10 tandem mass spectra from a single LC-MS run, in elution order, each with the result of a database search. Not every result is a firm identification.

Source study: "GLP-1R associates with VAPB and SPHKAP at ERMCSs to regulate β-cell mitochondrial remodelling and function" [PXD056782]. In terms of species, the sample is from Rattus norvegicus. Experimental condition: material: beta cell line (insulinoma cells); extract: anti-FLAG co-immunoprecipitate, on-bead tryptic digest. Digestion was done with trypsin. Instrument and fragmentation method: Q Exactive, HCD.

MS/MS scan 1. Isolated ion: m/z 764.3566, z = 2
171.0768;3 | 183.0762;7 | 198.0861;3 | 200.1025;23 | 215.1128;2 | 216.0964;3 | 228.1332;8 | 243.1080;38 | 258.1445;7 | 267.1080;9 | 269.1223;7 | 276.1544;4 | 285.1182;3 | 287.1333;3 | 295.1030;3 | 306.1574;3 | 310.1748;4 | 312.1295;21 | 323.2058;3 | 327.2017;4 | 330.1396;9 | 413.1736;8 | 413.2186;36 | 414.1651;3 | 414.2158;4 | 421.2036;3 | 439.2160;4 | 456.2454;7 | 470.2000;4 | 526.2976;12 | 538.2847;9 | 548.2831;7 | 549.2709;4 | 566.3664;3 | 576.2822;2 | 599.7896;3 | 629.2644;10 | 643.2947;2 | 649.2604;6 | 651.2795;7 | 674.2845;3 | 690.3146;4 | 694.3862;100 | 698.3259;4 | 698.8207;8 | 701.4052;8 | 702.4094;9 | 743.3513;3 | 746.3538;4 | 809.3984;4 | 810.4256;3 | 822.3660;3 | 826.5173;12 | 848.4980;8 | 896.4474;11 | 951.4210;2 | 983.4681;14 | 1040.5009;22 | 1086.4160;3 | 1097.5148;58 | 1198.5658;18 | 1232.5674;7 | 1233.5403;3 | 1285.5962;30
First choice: (carb)-AQSTGGSSDPALHEK 85%; alternatively anything else 15%
Error: +1.7 ppm
Matched intensity: 68%
Bond coverage: 10 of 14
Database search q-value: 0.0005
Precursor neutral mass: 1526.699 Da
Ion assignments:
198.0861	internal QS-H2O
215.1128	a2+
216.0964	internal QS
243.1080	b2+
258.1445	y2-H2O+
267.1080	internal HE
276.1544	y2+
312.1295	b3-H2O+
330.1396	b3+
413.1736	b4-H2O+
413.2186	y3+
414.1651	b4-NH3+
470.2000	b5-H2O+
526.2976	y4+
548.2831	internal PALHE
549.2709	y11++
599.7896	y12++
643.2947	y13++
694.3862	y6+
698.3259	y14-H2O++
698.8207	y14-NH3++
896.4474	y8+
983.4681	y9+
1040.5009	y10+
1097.5148	y11+
1198.5658	y12+
1285.5962	y13+

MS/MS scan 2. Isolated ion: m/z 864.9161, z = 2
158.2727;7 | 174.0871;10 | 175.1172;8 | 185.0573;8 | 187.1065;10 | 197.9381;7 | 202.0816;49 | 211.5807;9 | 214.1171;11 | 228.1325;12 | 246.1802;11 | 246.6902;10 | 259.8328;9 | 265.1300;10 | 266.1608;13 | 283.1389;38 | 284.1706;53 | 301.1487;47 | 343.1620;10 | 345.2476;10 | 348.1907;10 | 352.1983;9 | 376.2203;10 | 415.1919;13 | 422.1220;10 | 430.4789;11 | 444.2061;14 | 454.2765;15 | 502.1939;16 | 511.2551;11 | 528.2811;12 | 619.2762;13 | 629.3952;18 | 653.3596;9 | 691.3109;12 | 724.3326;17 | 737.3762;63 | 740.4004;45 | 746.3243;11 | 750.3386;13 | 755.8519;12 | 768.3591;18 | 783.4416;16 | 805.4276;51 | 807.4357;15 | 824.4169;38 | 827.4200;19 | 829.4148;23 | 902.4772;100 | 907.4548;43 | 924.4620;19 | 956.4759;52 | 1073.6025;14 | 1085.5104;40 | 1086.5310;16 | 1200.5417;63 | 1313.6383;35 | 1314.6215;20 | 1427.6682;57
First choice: NSVNLDESESAQAVHK selected as M+1 99%
Matched intensity: 46%
Bond coverage: 9 of 15
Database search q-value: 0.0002
Precursor neutral mass: 1727.818 Da (M+1 peak)
Ion assignments:
174.0871	a2+
185.0573	b2-NH3+
187.1065	internal SV
202.0816	b2+
214.1171	internal VN
228.1325	internal NL
266.1608	y2-H2O+
283.1389	b3-H2O+
284.1706	y2+
301.1487	b3+
343.1620	internal NLD
415.1919	b4+
454.2765	y4+
511.2551	b5-NH3+
528.2811	b5+
740.4004	y7+
956.4759	y9+
1085.5104	y10+
1200.5417	y11+
1313.6383	y12+
1427.6682	y13+

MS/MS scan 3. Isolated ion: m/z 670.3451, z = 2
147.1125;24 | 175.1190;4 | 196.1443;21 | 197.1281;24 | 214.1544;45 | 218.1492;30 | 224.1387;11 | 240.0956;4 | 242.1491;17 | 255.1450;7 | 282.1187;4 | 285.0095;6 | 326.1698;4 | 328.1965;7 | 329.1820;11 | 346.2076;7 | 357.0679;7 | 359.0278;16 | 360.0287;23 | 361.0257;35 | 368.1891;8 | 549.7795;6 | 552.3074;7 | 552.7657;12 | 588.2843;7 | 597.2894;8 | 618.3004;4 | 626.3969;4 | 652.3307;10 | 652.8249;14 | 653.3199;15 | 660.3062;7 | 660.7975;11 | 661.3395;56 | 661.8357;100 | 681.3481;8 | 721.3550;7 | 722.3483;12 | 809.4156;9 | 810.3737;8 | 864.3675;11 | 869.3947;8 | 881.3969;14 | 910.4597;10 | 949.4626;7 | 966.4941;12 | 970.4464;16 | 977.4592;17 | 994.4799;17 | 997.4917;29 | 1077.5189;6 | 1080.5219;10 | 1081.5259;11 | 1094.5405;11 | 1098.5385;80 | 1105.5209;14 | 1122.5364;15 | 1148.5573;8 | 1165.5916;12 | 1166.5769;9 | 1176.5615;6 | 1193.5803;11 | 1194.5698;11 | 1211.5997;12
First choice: QLTSTQEALQAK + a sodium ion in place of a proton (+21.982 Da) (site open) 90%
Precursor neutral mass: 1338.676 Da
Ion assignments:
147.1125	y1+
214.1544	a2+
218.1492	y2+
224.1387	b2-H2O+
242.1491	b2+
326.1698	b3-NH3+
328.1965	y3-H2O+
329.1820	y3-NH3+
346.2076	y3+
549.7795	y10++
661.3395	parent-H2O++
661.8357	parent-NH3++
681.3481	y6+
809.4156	y7+
864.3675	b8-NH3+
881.3969	b8+
910.4597	y8+
977.4592	b9-NH3+
994.4799	b9+
997.4917	y9+
1080.5219	y10-H2O+
1081.5259	y10-H2O+ isotope
1094.5405	a10+
1098.5385	y10+
1105.5209	b10-NH3+
1122.5364	b10+
1176.5615	b11-NH3+
1193.5803	b11+

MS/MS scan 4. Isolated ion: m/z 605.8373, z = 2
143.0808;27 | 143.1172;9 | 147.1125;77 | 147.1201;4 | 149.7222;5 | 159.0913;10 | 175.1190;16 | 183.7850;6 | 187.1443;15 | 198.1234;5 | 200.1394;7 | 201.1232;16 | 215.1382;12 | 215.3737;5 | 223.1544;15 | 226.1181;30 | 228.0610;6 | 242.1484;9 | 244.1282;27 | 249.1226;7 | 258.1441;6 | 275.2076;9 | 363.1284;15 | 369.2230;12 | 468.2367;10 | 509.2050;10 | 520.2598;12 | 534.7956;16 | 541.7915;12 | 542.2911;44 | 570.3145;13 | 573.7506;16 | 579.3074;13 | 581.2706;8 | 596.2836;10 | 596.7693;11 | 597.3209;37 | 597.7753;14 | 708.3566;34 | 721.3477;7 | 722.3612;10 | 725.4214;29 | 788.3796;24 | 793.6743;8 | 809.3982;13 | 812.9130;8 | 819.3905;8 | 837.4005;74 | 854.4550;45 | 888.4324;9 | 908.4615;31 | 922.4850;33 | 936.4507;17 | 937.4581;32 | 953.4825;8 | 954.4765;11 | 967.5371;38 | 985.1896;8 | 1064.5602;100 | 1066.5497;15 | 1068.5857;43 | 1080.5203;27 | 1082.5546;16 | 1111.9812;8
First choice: AATLELSEVKK + a sodium ion in place of a proton (+21.982 Da) (site open) 90%
Precursor neutral mass: 1209.660 Da
Ion assignments:
143.0808	b2+
147.1125	y1+
187.1443	internal TL-CO
201.1232	internal LS
215.1382	internal TL
226.1181	b3-H2O+
244.1282	b3+
275.2076	y2+
534.7956	y9++
570.3145	y10++
597.3209	parent-NH3++
708.3566	b7+
809.3982	a8+
819.3905	b8-H2O+
837.4005	b8+
854.4550	y7+
908.4615	a9+
936.4507	b9+
967.5371	y8+
1064.5602	b10+
1068.5857	y9+

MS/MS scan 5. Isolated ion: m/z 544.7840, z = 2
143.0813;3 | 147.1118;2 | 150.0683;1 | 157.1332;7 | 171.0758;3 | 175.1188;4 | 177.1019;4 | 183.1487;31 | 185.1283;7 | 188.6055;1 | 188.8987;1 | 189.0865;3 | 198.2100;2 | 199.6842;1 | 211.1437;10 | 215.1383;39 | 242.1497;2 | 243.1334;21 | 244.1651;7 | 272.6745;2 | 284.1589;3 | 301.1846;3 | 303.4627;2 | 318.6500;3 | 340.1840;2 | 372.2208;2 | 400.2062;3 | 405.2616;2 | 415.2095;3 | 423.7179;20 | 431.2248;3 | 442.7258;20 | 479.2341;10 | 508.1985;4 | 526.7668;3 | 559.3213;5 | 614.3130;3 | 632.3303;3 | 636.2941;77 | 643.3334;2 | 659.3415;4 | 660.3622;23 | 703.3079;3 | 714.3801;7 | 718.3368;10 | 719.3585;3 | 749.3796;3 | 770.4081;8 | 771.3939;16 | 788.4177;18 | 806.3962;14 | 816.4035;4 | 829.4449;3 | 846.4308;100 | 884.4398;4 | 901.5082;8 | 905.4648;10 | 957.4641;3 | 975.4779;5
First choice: IEPIPGESPK with a sodium ion in place of a proton (+21.982 Da); the site is not settled 90%
Precursor neutral mass: 1087.553 Da
Ion assignments:
147.1118	y1+
183.1487	internal PI-CO
211.1437	internal PI
215.1383	a2+
243.1334	b2+
244.1651	y2+
318.6500	y6++
340.1840	b3+
415.2095	y8-NH3++
423.7179	y8++
479.2341	y9-H2O++
636.2941	y6+
749.3796	y7+
846.4308	y8+
957.4641	y9-H2O+
975.4779	y9+

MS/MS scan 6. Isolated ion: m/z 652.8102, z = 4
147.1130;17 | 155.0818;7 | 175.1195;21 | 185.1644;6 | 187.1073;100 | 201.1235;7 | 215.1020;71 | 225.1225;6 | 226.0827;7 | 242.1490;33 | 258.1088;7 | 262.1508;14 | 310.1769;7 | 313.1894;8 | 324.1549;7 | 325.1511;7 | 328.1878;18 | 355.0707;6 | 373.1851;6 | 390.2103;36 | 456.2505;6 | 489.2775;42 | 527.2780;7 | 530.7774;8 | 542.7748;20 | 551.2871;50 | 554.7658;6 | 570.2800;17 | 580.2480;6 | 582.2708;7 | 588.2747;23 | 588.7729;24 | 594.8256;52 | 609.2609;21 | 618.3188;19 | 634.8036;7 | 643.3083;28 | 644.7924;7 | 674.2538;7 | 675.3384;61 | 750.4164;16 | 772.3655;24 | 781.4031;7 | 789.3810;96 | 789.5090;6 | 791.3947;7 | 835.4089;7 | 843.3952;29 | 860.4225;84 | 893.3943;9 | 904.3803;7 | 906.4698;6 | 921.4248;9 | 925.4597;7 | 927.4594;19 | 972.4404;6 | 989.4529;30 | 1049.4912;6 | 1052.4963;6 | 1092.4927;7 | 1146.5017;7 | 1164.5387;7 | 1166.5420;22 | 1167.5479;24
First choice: DVLQAAAAQHQDQNQEANGEVQSR selected as M+1 98%
Matched intensity: 58%
Bond coverage: 13 of 23
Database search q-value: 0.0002
Precursor neutral mass: 2607.212 Da (M+1 peak)
Ion assignments:
175.1195	y1+
187.1073	a2+
215.1020	b2+
242.1490	internal LQ
258.1088	internal QE
262.1508	y2+
310.1769	b3-H2O+
313.1894	internal LQA
328.1878	b3+
373.1851	y3-NH3+
390.2103	y3+
456.2505	b4+
489.2775	y4+
527.2780	b5+
618.3188	y5+
675.3384	y6+
772.3655	y7-NH3+
789.3810	y7+
843.3952	y8-NH3+
860.4225	y8+
972.4404	y9-NH3+
989.4529	y9+
1164.5387	b22-H2O++

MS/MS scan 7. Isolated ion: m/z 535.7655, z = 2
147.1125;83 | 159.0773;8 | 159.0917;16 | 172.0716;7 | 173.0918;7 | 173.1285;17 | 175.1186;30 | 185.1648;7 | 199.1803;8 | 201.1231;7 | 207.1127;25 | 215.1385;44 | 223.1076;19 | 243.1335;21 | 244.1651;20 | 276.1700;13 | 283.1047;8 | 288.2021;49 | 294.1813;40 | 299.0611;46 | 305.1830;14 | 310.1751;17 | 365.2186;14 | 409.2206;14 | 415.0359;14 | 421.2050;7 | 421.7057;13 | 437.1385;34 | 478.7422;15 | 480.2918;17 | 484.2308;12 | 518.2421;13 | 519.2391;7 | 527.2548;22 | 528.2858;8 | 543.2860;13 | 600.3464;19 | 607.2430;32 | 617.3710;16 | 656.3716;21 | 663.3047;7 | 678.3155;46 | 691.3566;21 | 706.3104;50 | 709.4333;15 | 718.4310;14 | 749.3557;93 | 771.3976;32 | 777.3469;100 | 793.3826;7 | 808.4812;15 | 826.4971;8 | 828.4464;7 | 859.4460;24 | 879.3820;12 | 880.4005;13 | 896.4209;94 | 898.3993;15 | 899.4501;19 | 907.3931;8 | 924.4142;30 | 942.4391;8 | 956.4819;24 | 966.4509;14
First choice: NGQDLGVAFK with a sodium ion in place of a proton (+21.982 Da); the site is not settled 90%
Precursor neutral mass: 1069.516 Da
Ion assignments:
147.1125	y1+
172.0716	b2+
276.1700	y2-H2O+
283.1047	b3-NH3+
294.1813	y2+
365.2186	y3+
437.1385	b4+
478.7422	y9++
527.2548	parent-NH3++
607.2430	b6+
617.3710	y6-NH3+
678.3155	a7+
706.3104	b7+
749.3557	a8+
771.3976	y7+
777.3469	b8+
896.4209	a9+
899.4501	y8+
907.3931	b9-NH3+
924.4142	b9+
956.4819	y9+

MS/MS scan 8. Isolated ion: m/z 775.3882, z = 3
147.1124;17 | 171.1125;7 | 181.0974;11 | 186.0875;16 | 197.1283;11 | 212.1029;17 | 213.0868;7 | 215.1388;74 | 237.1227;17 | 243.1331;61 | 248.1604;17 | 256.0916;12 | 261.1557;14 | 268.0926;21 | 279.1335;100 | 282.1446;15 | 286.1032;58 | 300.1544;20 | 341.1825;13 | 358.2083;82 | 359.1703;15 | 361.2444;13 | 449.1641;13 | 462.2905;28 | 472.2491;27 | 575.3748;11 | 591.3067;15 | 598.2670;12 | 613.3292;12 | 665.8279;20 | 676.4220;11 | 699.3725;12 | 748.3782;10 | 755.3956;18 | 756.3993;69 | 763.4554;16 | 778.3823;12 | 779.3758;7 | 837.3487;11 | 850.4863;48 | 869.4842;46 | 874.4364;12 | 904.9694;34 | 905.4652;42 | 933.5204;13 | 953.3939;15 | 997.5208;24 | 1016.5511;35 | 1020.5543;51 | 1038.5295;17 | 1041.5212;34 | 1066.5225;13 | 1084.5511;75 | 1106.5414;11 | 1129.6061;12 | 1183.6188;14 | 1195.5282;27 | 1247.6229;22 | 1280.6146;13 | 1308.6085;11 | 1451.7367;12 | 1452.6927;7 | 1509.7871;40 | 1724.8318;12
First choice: no peptide assigned
Precursor neutral mass: 2323.143 Da

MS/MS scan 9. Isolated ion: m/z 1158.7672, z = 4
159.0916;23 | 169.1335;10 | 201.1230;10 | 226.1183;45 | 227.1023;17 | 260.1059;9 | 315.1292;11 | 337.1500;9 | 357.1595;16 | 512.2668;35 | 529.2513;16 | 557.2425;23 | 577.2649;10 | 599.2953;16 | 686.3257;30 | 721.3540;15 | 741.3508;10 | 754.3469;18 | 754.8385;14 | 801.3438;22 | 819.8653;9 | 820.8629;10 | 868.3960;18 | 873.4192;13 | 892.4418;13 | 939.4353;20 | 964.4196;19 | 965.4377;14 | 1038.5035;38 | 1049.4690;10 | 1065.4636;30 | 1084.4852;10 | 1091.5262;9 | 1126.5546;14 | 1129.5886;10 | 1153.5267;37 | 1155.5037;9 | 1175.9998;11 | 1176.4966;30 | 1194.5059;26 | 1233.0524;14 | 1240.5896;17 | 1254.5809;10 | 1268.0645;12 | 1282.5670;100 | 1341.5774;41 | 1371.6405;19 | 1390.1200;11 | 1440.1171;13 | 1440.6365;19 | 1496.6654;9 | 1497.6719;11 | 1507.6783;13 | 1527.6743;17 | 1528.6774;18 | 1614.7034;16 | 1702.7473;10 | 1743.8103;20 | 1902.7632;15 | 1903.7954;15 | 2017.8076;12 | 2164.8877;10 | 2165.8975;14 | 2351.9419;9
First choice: YQQHPVDAVDEPQMLTNEALSVFDSNSSWFETYDSSPMHK selected as M+2 90%; alternatively YQQHPVDAVDEPQMLTN(deam)EALSVFDSNSSWFETYDSSPMHK selected as M+1 5%
Either deamidation, or the instrument picked a heavier isotope.
Matched intensity: 74%
Bond coverage: 25 of 39
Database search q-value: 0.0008
Precursor neutral mass: 4631.040 Da (M+2 peak)
Ion assignments (best match):
159.0916	W immonium
201.1230	internal LS
226.1183	internal PQ
227.1023	internal EP
260.1059	internal QM
315.1292	internal NEA
357.1595	internal PQM
512.2668	y4+
529.2513	a4+
557.2425	b4+
577.2649	b10++
599.2953	y5+
686.3257	y6+
754.3469	b13++
801.3438	y7+
819.8653	b14++
868.3960	b7+
939.4353	b8+
964.4196	y8+
1038.5035	b9+
1065.4636	y9+
1084.4852	y28+++
1153.5267	b10+
1175.9998	y20++
1176.4966	y10-H2O+
1194.5059	y10+
1254.5809	a11+
1268.0645	y22++
1282.5670	b11+
1341.5774	y11+
1440.1171	y25++
1496.6654	y26++
1507.6783	b13+
1527.6743	y12+
1528.6774	y12+ isotope
1614.7034	y13+
1902.7632	y16+
2017.8076	y17+
2164.8877	y18+
2165.8975	y18+ isotope

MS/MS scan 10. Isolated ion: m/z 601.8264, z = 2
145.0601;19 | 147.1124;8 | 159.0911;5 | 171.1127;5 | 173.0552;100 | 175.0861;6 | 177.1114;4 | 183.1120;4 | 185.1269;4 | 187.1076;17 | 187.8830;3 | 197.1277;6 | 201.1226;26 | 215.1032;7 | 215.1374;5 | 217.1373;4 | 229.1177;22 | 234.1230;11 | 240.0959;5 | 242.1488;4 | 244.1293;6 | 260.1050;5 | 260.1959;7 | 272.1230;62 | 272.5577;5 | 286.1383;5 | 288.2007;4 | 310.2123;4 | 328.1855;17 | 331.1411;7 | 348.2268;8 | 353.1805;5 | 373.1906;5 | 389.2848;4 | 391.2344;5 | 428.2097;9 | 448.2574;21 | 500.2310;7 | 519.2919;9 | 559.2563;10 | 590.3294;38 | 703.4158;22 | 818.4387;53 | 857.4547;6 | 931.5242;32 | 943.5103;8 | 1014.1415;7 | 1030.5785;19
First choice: (carb)-EVLDIAAGMIK 90%
Error: +0.5 ppm
Matched intensity: 72%
Bond coverage: 10 of 10
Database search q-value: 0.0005
Precursor neutral mass: 1201.638 Da
Ion assignments:
145.0601	a1+
147.1124	y1+
173.0552	b1+
185.1269	internal IA
201.1226	internal LD-CO
229.1177	internal LD
244.1293	a2+
260.1050	internal AGM
260.1959	y2+
272.1230	b2+
328.1855	internal VLD
331.1411	internal AAGM
373.1906	internal AGMI
391.2344	y3+
448.2574	y4+
500.2310	b4+
519.2919	y5+
590.3294	y6+
703.4158	y7+
818.4387	y8+
931.5242	y9+